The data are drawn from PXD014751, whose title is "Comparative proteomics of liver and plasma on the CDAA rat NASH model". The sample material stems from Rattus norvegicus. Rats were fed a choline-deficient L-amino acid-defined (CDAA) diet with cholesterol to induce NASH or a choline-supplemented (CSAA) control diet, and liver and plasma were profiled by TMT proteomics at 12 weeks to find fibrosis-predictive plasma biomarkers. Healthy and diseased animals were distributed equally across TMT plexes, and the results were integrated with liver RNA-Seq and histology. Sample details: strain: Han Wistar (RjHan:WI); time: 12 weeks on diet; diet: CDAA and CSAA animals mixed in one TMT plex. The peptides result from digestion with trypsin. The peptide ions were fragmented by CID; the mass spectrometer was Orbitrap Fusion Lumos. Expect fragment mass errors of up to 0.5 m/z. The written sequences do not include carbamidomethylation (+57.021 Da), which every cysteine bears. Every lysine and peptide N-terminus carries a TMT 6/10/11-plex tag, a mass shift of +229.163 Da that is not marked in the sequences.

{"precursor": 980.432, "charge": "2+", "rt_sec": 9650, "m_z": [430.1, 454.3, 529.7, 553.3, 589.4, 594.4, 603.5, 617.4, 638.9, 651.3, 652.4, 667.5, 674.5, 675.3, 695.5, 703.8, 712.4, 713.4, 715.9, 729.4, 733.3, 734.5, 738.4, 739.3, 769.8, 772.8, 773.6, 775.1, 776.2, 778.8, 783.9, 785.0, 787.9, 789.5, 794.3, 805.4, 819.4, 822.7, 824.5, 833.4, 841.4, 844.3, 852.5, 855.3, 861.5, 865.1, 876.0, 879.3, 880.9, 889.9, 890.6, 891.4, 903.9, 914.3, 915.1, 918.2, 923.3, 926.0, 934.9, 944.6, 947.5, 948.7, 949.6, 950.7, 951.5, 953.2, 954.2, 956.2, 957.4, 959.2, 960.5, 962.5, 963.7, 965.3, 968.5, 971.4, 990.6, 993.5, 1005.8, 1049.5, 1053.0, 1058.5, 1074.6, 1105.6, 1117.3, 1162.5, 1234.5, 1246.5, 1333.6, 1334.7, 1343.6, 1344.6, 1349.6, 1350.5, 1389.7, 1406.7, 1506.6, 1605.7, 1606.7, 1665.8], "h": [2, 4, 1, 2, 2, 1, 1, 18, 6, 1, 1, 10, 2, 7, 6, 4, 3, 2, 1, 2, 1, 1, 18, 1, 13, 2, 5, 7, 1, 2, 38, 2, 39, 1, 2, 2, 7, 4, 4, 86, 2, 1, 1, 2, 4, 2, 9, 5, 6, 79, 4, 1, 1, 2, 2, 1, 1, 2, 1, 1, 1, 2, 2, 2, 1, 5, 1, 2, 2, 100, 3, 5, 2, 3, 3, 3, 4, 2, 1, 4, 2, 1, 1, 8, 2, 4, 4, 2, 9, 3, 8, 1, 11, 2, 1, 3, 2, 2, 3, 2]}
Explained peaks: 1343.6 = y11, 1506.6 = y12 +Y, 454.3 = b2 +SH, 617.4 = b3 +Y, 861.5 = b5 +PF, 990.6 = b6 +E, 1105.6 = b7 +D, 1234.5 = b8 +E, 1349.6 = b9 +D, 675.3 = b9(2+), 1406.7 = b10 +G, 703.8 = b10(2+), 783.9 = b11(2+) +C, 889.9 = b13(2+) +VI, 589.4 = a3, 962.5 = a6, 833.4 = b12(2+) or a5, 971.4 = prec-H2O(2+), 1344.6 = y11 M+1, 1350.5 = b9 M+1
Candidate sequences:
* SHYPFEDEDGCVIY | high
Molecular formula: C85[13C]4H123N18[15N]O29S; Monoisotopic mass: 1958.8559 Da; Intensity explained: 45%; Bond coverage: 10 of 13; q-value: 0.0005; Protein: C3 and PZP-like, alpha-2-macroglobulin domain containing 8 (Mug6, A0A8I6AG69); Protein's organism: Rattus norvegicus; Order taken from the database: S1-H2, P4-F5, V12-I13